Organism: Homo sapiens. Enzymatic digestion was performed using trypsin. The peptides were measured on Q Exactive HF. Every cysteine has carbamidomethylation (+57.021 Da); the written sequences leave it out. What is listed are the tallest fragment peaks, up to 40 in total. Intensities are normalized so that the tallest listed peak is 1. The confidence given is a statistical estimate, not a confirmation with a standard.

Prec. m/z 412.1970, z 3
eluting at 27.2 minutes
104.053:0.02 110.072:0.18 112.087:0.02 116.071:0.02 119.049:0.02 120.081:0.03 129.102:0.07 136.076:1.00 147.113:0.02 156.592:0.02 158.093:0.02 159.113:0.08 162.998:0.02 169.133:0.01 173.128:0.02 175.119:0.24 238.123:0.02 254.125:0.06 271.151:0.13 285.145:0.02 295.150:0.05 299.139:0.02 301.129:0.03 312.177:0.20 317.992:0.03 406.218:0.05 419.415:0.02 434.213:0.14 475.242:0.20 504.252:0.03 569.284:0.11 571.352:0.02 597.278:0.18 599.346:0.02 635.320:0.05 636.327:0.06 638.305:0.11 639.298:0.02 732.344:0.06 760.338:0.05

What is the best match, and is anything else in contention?
NRYYYYHR (99%)

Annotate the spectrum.
- immonium H, 110.072
- immonium R-NH3, 112.087
- immonium Y, 136.076
- y(2)++, 156.592
- y(1)-NH3, 158.093
- y(1), 175.119
- y(3)++, 238.123
- b(2)-NH3, 254.125
- b(2), 271.151
- y(2)-NH3, 295.150
- b(4)++, 299.139
- int YH, 301.129
- y(2), 312.177
- a(3), 406.218
- b(3), 434.213
- y(3), 475.242
- a(4), 569.284
- b(4), 597.278
- y(4), 638.305
- a(5), 732.344
- b(5), 760.338